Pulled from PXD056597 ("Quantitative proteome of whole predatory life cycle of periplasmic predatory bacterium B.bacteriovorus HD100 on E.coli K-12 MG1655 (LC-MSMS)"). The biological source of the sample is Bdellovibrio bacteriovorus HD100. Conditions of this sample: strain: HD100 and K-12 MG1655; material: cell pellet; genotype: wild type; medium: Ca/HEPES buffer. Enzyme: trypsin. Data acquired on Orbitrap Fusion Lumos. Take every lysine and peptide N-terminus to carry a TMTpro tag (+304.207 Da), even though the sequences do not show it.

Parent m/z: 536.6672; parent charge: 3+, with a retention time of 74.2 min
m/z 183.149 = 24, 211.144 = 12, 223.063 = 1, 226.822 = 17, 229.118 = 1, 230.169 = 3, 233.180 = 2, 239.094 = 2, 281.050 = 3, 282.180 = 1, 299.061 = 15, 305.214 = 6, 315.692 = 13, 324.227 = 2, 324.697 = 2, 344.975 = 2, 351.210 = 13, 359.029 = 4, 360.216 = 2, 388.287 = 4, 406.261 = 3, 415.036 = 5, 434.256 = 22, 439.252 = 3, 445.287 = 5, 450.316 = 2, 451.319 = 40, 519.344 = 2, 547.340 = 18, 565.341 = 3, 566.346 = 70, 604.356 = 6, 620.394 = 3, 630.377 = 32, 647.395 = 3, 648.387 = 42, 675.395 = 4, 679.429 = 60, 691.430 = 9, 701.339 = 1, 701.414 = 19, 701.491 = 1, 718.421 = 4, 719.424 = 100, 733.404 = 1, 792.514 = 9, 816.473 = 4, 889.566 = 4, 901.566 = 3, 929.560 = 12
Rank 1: ELTAPILDK
How sure: near certain
Modifications: only the fixed ones | Chemical formula: C61[13C]14H128N12[15N]4O21 | Error: +0.4 ppm | Matched intensity: 82% | Protein match: OmpH protein (ompH, Q6MMX8) | Location: 113-121 | Measured neutral mass: 1606.980 Da
Fragment assignments:
183.149 int PI-CO
211.144 int PI
229.118 int LD
282.180 int API
305.214 whole tag
324.227 int PIL
406.261 a1
434.256 b1
439.252 int PILD
445.287 y5++
451.319 y1
519.344 a2
547.340 b2
566.346 y2
620.394 a3
630.377 b3-H2O
648.387 b3
679.429 y3
691.430 a4
701.414 b4-H2O
719.424 b4
792.514 y4
816.473 b5
889.566 y5
901.566 a6
929.560 b6